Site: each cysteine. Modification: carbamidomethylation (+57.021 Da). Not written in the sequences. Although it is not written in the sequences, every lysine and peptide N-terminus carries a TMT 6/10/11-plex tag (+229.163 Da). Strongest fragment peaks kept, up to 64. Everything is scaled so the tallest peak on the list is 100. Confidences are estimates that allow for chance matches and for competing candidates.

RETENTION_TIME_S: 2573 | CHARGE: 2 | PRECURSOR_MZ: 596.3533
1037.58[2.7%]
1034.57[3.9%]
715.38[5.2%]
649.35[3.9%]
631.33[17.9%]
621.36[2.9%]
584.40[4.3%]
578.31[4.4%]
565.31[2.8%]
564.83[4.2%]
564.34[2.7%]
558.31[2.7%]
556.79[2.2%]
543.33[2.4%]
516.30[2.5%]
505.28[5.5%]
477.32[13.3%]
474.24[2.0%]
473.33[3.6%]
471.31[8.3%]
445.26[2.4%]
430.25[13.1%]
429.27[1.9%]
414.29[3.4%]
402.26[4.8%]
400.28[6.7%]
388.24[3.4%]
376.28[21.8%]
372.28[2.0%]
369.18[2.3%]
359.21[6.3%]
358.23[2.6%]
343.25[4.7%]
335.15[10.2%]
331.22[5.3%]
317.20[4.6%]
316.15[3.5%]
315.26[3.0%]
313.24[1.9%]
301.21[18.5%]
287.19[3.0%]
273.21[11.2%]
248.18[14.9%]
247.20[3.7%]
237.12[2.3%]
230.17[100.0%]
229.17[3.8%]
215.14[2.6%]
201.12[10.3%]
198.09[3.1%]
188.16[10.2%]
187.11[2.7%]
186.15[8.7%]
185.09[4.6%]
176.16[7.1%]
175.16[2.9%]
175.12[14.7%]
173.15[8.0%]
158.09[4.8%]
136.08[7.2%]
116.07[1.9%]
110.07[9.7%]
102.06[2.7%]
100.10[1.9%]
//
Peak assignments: 376.28 is y1 +K | 477.32 is y2 +T | 301.21 is b1 +A | 430.25 is b2 +E | 543.33 is b3 +I | 715.38 is b5 +GD | 273.21 is a1 | 402.26 is a2 | 102.06 is imm E | 230.17 is cleaved tag
Rank 1: AEIGDTK
Estimated probability: 95%
Modified residues: only the fixed ones | Chemical formula: C46[13C]8H92N10[15N]2O17 | Calculated monoisotopic mass: 1190.6912 Da | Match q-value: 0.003 | Neutral mass: 1190.692 Da | Order taken from the database: G4-D5

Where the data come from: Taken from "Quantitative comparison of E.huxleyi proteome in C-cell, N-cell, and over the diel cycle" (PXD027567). The analysed material came from Emiliania huxleyi. Cells sonicated in SDS buffer, FASP/on-filter tryptic digest, TMT labelling, C18 desalting; nanoLC (EASY-nLC 1000, C18, 4 h gradient) on Q Exactive HF. The protein sample was treated with trypsin for digestion. Which instrument and fragmentation? Q Exactive HF and HCD.